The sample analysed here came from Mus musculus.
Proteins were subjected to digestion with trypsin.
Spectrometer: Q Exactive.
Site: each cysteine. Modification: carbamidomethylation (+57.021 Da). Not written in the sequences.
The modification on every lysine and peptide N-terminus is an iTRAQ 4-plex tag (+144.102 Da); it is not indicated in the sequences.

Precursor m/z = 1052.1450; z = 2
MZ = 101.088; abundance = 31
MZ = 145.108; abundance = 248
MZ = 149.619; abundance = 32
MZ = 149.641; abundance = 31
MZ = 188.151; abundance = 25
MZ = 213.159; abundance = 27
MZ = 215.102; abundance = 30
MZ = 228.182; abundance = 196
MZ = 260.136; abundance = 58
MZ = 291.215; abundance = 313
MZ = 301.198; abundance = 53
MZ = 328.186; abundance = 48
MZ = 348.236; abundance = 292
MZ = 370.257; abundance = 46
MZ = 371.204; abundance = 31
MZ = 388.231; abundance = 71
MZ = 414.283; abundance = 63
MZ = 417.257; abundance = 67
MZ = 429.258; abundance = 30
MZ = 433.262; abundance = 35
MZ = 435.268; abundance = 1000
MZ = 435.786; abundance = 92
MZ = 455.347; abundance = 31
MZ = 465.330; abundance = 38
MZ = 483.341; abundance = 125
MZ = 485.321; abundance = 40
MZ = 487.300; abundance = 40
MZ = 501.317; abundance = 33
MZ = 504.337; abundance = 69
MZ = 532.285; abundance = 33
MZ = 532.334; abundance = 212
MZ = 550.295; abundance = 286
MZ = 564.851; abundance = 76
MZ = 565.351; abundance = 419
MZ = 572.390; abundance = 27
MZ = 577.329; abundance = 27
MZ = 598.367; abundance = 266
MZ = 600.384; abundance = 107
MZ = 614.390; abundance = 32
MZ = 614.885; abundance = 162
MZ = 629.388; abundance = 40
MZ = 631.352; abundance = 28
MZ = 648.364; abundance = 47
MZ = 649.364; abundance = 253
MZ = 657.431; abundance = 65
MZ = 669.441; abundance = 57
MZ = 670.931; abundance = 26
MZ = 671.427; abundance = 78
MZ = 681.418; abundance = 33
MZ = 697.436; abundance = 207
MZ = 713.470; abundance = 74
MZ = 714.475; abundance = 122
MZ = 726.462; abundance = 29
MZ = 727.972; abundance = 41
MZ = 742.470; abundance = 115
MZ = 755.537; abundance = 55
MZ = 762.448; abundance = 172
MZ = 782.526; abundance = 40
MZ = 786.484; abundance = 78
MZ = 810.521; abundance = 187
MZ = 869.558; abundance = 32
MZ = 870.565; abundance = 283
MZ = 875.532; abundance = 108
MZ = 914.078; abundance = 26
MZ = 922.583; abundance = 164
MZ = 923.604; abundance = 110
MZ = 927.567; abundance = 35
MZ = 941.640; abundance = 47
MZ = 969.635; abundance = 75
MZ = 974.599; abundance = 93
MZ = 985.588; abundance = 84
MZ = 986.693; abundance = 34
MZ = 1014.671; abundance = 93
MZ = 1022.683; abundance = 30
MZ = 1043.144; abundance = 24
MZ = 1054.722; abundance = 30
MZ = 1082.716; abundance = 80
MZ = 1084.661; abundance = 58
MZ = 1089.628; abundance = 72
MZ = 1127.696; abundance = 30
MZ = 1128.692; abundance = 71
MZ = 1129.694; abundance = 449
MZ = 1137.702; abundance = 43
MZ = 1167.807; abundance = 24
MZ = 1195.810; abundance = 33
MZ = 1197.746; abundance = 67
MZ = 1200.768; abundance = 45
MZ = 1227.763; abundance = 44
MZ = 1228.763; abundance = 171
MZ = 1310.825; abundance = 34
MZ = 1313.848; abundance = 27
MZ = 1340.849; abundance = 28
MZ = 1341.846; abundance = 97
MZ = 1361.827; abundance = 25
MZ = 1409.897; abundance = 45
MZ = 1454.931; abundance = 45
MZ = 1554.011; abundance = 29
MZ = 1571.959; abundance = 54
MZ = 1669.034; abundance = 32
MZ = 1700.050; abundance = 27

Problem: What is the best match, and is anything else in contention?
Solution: DKPLKDVIIVDSGK
Match probability: 0.99

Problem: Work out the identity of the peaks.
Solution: 145.108: tag ion, 213.159: internal VI, 215.102: internal DV, 260.136: b1+, 291.215: y1+, 328.186: internal DVI, 348.236: y2+, 370.257: internal KP, 388.231: internal KD, 417.257: y3-H2O+, 435.268: y3+, 483.341: internal KPL, 487.300: internal KDV, 501.317: internal LKD, 504.337: a2+, 532.285: y4-H2O+, 532.334: b2+, 550.295: y4+, 598.367: internal PLKD, 600.384: internal LKDV, 614.885: b7++, 629.388: b3+, 631.352: y5-H2O+, 649.364: y5+, 671.427: b8++, 681.418: y10++, 697.436: internal PLKDV, 714.475: a4+, 727.972: b9++, 742.470: b4+, 755.537: internal KPLK, 762.448: y6+, 786.484: y12++, 810.521: internal PLKDVI, 875.532: y7+, 914.078: y13-NH3++, 922.583: y13++, 974.599: y8+, 1014.671: b5+, 1043.144: precursor-H2O++, 1089.628: y9+, 1129.694: b6+, 1200.768: a7+, 1228.763: b7+, 1313.848: a8+, 1341.846: b8+, 1361.827: y10+, 1454.931: b9+, 1554.011: b10+, 1571.959: y12+, 1669.034: b11+

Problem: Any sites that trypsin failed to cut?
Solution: The number of missed sites is 1: after K5.

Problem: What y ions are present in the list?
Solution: y1, y2, y3, y4, y5, y6, y7, y8, y9, y10, y12 and y13.

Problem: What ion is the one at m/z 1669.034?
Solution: m/z: 1669.034 | Ion: b11+ | Description: the first 11 residues (DKPLKDVIIVD), charge 1+